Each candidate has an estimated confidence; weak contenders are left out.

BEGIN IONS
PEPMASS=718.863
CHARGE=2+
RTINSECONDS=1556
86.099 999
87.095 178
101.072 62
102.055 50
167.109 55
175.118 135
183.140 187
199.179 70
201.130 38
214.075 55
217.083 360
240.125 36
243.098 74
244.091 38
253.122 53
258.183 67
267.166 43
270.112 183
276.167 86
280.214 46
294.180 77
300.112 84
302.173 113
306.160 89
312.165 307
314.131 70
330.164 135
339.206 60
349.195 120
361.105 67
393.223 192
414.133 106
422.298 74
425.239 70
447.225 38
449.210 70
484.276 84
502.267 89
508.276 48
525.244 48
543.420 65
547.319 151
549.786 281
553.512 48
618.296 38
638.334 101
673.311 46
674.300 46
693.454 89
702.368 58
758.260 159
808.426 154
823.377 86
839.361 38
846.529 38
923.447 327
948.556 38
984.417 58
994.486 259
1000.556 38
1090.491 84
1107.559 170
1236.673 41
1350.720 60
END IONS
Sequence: DTIIADFNQIMR (confident)
Formula: C62H101N17O20S | Theoretical neutral mass: 1435.7129 Da | Cleavages seen: 8 of 11 | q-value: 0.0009 | Protein: Uncharacterized protein LOC726343 (LOC726343, A0A7M7M0Q4) | Protein's organism: Apis mellifera | Observed mass: 1435.711 Da | Residues the ladder does not order: D1-T2, F7-N8, Q9-I10
Ion assignments:
86.099  imm. L/I
217.083  b_2
923.447  y_7
312.165  b_3-H2O
994.486  y_8
1107.559  y_9
808.426  y_6
547.319  y_4
175.118  y_1
330.164  b_3
302.173  a_3
306.160  y_2
425.239  b_4-H2O
101.072  imm. Q
447.225  internal IADF

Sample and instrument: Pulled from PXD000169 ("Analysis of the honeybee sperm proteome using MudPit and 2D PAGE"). Sample organism: Apis mellifera. The sample: material: sperm; time: adult male, 2-3 weeks after emergence; method: MudPIT, strong cation exchange then C18, Agilent QTOF. Digestion was done with trypsin.